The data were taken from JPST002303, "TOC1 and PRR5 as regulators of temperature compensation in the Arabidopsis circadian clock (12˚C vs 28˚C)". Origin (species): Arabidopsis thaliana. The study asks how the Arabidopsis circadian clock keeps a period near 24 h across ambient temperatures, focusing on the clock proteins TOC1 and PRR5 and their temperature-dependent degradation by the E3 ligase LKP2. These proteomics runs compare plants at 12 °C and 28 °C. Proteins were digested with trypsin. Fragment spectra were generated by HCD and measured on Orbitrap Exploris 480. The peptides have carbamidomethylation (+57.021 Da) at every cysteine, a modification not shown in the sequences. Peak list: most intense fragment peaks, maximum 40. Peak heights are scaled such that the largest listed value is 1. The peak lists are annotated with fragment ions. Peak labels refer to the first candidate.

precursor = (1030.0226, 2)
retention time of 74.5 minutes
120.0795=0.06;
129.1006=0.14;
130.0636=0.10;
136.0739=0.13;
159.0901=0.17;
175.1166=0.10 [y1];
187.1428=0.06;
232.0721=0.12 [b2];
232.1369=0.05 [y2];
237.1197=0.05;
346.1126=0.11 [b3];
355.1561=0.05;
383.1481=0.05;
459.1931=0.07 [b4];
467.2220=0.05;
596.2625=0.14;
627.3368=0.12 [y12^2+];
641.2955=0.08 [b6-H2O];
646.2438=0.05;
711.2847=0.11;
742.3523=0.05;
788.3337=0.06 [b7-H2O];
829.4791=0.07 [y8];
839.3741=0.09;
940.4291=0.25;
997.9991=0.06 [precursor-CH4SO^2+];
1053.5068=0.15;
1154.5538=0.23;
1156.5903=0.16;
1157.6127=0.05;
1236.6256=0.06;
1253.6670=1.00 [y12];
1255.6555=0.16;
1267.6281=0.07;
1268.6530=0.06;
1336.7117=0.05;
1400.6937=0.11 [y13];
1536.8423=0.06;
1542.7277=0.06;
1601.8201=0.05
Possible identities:
1) ACNLSLM[+15.9949]PPTELQGSVLGR, highly likely, 90%
Formula: C86H147N25O29S2
Precursor mass error: +3.3 ppm
Share of listed intensity explained: 42%
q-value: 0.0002
Measured neutral mass: 2058.031 Da
Stretches of unproven order: A1-C2, S5-L6, P8-E11, L12-L17